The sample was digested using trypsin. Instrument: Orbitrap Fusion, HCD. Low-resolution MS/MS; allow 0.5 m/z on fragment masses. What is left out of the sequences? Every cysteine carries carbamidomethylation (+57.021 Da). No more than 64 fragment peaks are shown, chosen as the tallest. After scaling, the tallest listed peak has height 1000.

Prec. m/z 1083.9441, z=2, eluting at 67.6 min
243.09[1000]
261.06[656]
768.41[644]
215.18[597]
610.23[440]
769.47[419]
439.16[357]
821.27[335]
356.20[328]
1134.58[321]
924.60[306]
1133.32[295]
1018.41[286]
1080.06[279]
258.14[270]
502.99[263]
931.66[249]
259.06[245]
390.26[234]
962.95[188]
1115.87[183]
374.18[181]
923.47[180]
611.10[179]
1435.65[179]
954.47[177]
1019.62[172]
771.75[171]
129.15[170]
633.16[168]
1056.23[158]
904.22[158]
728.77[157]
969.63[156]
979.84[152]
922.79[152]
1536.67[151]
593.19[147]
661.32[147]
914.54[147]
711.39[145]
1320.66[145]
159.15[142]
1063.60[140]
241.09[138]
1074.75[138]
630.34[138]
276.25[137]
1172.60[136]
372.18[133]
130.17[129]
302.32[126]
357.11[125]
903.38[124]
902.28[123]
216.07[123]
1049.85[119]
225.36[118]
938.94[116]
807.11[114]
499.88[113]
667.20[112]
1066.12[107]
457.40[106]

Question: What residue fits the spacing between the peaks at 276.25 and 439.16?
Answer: The difference is 162.91, which corresponds to tyrosine (Y), residue mass 163.06.

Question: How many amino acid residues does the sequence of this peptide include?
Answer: It contains 18 residues.

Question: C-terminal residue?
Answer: Lysine, written K.

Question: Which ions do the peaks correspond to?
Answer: {"y2 +EK": 276.25, "y3 +Y": 439.16, "y5 +GN": 610.23, "y6 +T": 711.39, "y9 +SYG": 1018.41, "y10 +D": 1133.32, "y16^2": 962.95, "b2 +EL": 243.09, "b3 +M": 374.18, "y1-18": 129.15, "y2-18": 258.14, "y5-17": 593.19, "b3-18": 356.20, "a2": 215.18, "y7 or y13^2": 768.41, "precursor-18^2": 1074.75, "imm W": 159.15, "y5 M+1": 611.10}

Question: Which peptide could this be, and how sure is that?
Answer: ELMEETDWDSYGTGNYEK
Probability correct: 99%

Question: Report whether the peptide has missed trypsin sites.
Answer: Zero.

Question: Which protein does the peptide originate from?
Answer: Adenosyl-hopene transferase HpnH (hpnH, A0A1S1P3Y7), residues 287 to 304.

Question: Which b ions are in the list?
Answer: b2 and b3.